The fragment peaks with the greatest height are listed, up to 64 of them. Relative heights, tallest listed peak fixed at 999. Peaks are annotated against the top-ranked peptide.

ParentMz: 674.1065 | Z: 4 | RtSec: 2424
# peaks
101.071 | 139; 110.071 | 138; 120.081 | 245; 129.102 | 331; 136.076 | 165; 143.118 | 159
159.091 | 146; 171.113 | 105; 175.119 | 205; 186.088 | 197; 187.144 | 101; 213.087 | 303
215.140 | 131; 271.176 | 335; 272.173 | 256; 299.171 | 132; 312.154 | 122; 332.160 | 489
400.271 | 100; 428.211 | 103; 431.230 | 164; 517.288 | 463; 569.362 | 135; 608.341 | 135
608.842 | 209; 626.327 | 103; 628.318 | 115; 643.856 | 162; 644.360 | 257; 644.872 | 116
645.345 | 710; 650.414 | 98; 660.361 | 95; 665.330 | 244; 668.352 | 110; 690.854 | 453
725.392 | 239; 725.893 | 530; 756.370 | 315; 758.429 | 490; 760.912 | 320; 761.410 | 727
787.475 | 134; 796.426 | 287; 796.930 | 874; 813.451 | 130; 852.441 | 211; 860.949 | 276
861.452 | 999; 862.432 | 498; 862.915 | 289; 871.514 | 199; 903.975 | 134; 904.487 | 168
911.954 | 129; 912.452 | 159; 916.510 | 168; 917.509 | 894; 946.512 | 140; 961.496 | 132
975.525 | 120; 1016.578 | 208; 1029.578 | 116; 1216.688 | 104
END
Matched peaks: y1+ +R = 175.119, y4+ +GWV = 517.288, y5+ +Q = 645.345, y6+ +I = 758.429, y7+ +L = 871.514, b2+ +TL = 215.140, b11++ = 626.327, b12++ +E = 690.854, b13++ +M = 756.370, b16++ +PDV = 911.954, y5-NH3+ = 628.318, a2+ = 187.144, internal PDV = 312.154, Q immonium = 101.071, H immonium = 110.071, W immonium = 159.091, b16++ iso1 = 912.452
Ranked matches:
#1 TLVKHVLDSEEEMPDVLIQGWVR	high, 90%
Calculated monoisotopic mass: 2692.3894 Da
Error: +2.8 ppm
Matched intensity: 25%
Cleavages seen: 9 of 22
Precursor neutral mass: 2692.397 Da
Residues whose order the peaks leave open: T1-L2, V3-E11, P14-V16, G20-V22
Likely co-fragmented peptide: AGGLEAAYAWIEHHLKPR (3+), giving b3+ = 186.088, y2+ = 272.173, b4+ = 299.171, b5+ = 428.211, y5+ = 650.414, y7+ = 916.510

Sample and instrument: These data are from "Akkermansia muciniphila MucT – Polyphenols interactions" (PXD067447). Sample organism: Akkermansia muciniphila ATCC BAA-835. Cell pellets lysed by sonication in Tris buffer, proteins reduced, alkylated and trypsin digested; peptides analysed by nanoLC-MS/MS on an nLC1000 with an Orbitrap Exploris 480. Sample details: strain: MucT (ATCC BAA-835); material: cells; medium: basal medium; treatment: vehicle control; time: 21 h. Proteolytic enzyme: trypsin. The mass spectrometer used was Orbitrap Exploris 480, with HCD as the fragmentation method.